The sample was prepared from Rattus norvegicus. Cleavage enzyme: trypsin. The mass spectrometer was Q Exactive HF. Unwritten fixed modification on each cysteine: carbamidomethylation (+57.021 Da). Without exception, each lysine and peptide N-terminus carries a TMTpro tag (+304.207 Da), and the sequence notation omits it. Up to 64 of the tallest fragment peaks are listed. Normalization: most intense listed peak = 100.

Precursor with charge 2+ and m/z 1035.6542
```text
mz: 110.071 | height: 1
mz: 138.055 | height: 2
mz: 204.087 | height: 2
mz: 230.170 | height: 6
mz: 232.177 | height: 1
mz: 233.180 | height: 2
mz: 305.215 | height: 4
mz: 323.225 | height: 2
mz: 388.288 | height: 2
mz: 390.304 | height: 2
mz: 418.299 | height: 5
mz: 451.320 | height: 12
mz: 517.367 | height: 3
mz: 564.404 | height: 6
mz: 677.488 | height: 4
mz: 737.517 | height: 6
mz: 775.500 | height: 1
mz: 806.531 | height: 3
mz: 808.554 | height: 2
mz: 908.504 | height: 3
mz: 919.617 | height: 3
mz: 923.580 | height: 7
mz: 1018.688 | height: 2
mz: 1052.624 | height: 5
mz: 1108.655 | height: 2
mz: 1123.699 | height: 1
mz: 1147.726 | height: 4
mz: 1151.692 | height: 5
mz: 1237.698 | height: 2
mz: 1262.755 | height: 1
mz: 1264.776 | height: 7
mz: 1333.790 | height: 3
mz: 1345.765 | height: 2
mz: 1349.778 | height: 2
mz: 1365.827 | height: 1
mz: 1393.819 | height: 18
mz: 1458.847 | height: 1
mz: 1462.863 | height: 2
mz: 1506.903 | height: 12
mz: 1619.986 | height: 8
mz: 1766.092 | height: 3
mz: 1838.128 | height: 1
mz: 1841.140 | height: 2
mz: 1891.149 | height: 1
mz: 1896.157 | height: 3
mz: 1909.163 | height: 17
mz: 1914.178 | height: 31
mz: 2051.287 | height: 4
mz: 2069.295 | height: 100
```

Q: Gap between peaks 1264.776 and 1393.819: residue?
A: Gap: 129.043 | Match: glutamate (E) | Residue mass: 129.043

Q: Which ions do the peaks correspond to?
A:
305.215  cleaved tag
451.320  y1
564.404  y2
677.488  y3
737.517  b1
806.531  y4
808.554  b2
919.617  y5
923.580  b3
1018.688  y6
1052.624  b4
1123.699  a5
1147.726  y7
1151.692  b5
1262.755  y8
1264.776  b6
1333.790  y9
1365.827  a7
1393.819  b7
1506.903  b8
1619.986  b9

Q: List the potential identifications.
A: KADEVLEILK (prob. 99%)

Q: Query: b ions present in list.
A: b1, b2, b3, b4, b5, b6, b7, b8 and b9.

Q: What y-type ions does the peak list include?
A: y1, y2, y3, y4, y5, y6, y7, y8 and y9.